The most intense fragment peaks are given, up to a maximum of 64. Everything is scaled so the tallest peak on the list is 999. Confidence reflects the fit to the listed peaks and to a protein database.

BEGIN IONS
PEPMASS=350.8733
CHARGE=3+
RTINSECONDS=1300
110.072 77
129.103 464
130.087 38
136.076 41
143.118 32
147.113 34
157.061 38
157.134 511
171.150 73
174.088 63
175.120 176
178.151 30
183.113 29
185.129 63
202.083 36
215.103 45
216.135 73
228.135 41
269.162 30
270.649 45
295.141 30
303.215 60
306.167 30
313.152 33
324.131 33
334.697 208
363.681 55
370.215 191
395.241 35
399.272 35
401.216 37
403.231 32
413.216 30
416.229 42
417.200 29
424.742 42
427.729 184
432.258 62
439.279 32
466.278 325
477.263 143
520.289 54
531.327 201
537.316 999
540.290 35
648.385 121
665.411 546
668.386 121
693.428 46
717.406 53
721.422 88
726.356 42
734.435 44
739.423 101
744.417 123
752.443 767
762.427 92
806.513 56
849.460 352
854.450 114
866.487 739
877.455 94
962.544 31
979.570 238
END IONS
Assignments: 136.076 immonium Y | 157.134 a2 | 174.088 internal NS-CO | 175.120 y1 | 185.129 b2 | 202.083 internal NS | 216.135 internal SK | 228.135 internal LN | 269.162 y4++ | 303.215 y2 | 401.216 internal NSKA | 424.742 y7-H2O++ | 466.278 y3 | 520.289 y4-NH3 | 537.316 y4 | 648.385 y5-NH3 | 665.411 y5 | 734.435 y6-H2O | 752.443 y6 | 849.460 y7-NH3 | 866.487 y7 | 962.544 y8-NH3 | 979.570 y8
Peptide candidates:
- ALNSKAYKR 99%
Molecular formula: C46H79N15O13
Calculated mass: 1049.5982 Da
Precursor mass error: -0.1 ppm
Matched intensity: 62%
Bond coverage: 8 of 8
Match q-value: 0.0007
Protein: SWI/SNF-related matrix-associated actin-dependent regulator of chromatin subfamily A member 2 (SMARCA2, P51531)
Protein positions: 409-417
Probably mixed in: VVDAHVREK [z=3] - 147.113 y1 | 432.258 y3 | 531.327 y4 | 668.386 y5 | 739.423 y6 | 854.450 y7

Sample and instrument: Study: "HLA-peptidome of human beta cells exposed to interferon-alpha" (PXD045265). organism=Homo sapiens. Immunopeptidomics of the human ECN90 beta-cell line, resting or exposed to interferon-alpha, to see how the cytokine changes the HLA class I peptide repertoire. Only interferon-alpha-treated runs are present in this subset, with biological replicates split into odd and even HPLC fractions. Sample conditions: strain: ECN90 beta-cell line; material: pancreatic beta cells; treatment: interferon-alpha; fraction: odd HPLC fractions pool. The peptides under study were measured in the absence of a protease digestion step. Instrument used: Q Exactive HF.